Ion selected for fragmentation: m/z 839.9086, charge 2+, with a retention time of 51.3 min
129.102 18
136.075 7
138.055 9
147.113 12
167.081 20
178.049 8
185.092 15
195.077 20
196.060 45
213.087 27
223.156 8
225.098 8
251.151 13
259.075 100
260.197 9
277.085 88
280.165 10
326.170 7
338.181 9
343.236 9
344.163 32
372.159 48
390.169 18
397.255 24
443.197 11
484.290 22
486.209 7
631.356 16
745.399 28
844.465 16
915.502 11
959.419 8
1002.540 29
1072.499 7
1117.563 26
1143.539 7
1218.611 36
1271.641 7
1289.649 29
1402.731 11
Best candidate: EM[Oxidation]IATDSAVNFSHIK (very high, 99%)
Modifications: oxidation on M2
Calculated mass: 1677.8032 Da
Precursor mass error: -0.3 ppm
Intensity explained: 76%
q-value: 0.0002
Protein: Oligopeptide/dipeptide ABC transporter, peptide-binding protein (TDE_1273, Q73N82)
Taxon: Treponema denticola
Neutral mass: 1677.803 Da
Order not fixed by the main ion series: E1-M2
Explained peaks:
129.102 18 y1-H2O
136.075 7 ?
138.055 9 ?
147.113 12 y1
167.081 20 ?
178.049 8 ?
185.092 15 ?
195.077 20 ?
196.060 45 ?
213.087 27 b2-CH4SO
223.156 8 internal HI-CO
225.098 8 internal SH
251.151 13 internal HI
259.075 100 b2-H2O
260.197 9 y2
277.085 88 b2
280.165 10 ?
326.170 7 b3-CH4SO
338.181 9 internal SHI
343.236 9 ?
344.163 32 ?
372.159 48 b3-H2O
390.169 18 b3
397.255 24 y3
443.197 11 b4-H2O
484.290 22 y4
486.209 7 internal NFSH
631.356 16 y5
745.399 28 y6
844.465 16 y7
915.502 11 y8
959.419 8 ?
1002.540 29 y9
1072.499 7 ?
1117.563 26 y10
1143.539 7 ?
1218.611 36 y11
1271.641 7 y12-H2O
1289.649 29 y12
1402.731 11 y13

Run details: The material is from Treponema denticola ATCC 35405. Sample details: strain: ATCC 35405. Digestion protease: trypsin. Acquired on Q Exactive.